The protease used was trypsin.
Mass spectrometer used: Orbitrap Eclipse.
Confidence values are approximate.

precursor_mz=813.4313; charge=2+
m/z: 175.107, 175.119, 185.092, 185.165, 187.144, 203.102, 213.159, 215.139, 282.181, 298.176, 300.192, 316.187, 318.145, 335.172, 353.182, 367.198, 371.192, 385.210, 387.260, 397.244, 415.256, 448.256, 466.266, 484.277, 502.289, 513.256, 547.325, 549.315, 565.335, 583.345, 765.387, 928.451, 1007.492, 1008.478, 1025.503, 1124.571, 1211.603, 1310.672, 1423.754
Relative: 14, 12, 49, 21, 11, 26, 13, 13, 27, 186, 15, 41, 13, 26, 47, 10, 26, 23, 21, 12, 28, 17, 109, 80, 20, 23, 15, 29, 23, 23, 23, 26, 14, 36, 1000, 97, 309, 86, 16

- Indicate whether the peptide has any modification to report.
  None to report.

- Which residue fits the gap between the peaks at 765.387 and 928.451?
  Gap: 163.064 | Match: tyrosine (Y) | Residue mass: 163.063

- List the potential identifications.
  TTLVSVPYSEFLNR - 99%

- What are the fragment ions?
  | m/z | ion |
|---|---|
| 175.11 | a(2) |
| 175.12 | y(1) |
| 185.09 | b(2)-18 |
| 185.17 | internal-LV-28 |
| 187.14 | internal-TL-28 |
| 203.10 | b(2) |
| 213.16 | internal-LV |
| 215.14 | internal-TL |
| 282.18 | internal-LVS-18 |
| 298.18 | b(3)-18 |
| 300.19 | internal-LVS |
| 316.19 | b(3) |
| 387.26 | a(4) |
| 397.24 | b(4)-18 |
| 415.26 | b(4) |
| 484.28 | b(5)-18 |
| 502.29 | b(5) |
| 513.26 | y(8)^2 |
| 549.32 | y(4) |
| 583.35 | b(6)-18 |
| 765.39 | y(6) |
| 928.45 | y(7) |
| 1007.49 | y(8)-18 |
| 1008.48 | y(8)-17 |
| 1025.50 | y(8) |
| 1124.57 | y(9) |
| 1211.60 | y(10) |
| 1310.67 | y(11) |
| 1423.75 | y(12) |

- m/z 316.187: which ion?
  You are looking at b(3) at m/z 316.187, which corresponds to the first 3 residues (TTL), charge 1+.

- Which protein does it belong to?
  ATP-dependent zinc metalloprotease FTSH 9 (KIW84_054568, A0A9D4WTE8, Pisum sativum), residues 158 to 171.

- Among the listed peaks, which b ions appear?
  b2, b3, b4 and b5.

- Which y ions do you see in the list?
  y1, y4, y6, y7, y8, y9, y10, y11 and y12.